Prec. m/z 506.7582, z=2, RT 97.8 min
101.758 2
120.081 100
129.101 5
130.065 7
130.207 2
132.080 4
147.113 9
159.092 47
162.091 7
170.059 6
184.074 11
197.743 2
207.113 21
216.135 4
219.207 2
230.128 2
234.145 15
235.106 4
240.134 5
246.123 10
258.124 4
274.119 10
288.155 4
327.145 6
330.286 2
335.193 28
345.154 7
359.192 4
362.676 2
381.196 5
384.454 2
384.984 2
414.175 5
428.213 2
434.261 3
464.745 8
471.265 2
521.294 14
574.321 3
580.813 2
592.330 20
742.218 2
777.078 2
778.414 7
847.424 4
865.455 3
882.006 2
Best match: FSWASVTSK
How sure: 0.99
Molecular formula: C47H69N11O14 | Calculated mass: 1011.5025 Da | Share of listed intensity explained: 80% | Measured neutral mass: 1011.502 Da | Order not shown by the fragments: F1-S2
Ions assigned: 147.113 is y_1, 234.145 is y_2, 335.193 is y_3, 434.261 is y_4, 521.294 is y_5, 592.330 is y_6, 778.414 is y_7, 235.106 is b_2, 129.101 is y_1-H2O, 216.135 is y_2-H2O, 574.321 is y_6-H2O, 288.155 is y_6-NH3^2+, 381.196 is y_7-NH3^2+, 847.424 is y_8-H2O, 207.113 is a_2, 230.128 is WA-CO internal, 246.123 is SW-CO internal, 258.124 is WA internal, 274.119 is SW internal, 327.145 is SWA-H2O internal, 345.154 is SWA internal, 359.192 is ASVT internal, 120.081 is imm(F), 159.092 is imm(W)

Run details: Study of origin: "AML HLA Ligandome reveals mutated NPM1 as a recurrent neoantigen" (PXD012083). The sample derives from Homo sapiens. The sample: material: peripheral blood mononuclear cells; clinical group: acute myeloid leukemia; extract: HLA-bound peptides (immunoprecipitation). Note that the peptides were measured with no protease digestion. Frag. method: HCD.